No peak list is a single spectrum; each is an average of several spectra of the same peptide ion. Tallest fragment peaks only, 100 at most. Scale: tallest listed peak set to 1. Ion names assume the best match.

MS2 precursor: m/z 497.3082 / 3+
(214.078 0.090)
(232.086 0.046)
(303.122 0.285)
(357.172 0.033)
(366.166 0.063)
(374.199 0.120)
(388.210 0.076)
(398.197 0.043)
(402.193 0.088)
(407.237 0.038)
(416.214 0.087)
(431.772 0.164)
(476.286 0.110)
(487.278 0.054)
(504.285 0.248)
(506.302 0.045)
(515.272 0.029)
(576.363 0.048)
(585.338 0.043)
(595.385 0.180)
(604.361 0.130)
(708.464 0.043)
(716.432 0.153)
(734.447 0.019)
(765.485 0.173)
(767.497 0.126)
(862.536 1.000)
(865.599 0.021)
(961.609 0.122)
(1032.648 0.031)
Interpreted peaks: y(5) (595.385), y(6) (708.464), y(7) (765.485), y(8) (862.536), y(8)^2 (431.772), y(9) (961.609), y(10) (1032.648), internal SSG-18 (214.078), internal SSG (232.086), internal SSGA (303.122), internal GIVH (407.237), internal PGIVH (504.285)
Putative peptide: IISSGAVPGIVHVLK
ID confidence: good
Modifications: none
Elemental formula: C69H120N18O18
Calculated monoisotopic mass: 1488.9028 Da
Intensity explained: 65%
Stretches of unproven order: I1-G5, V11-K15

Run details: The biological material was derived from Zea mays. Fragmentation mode: CID.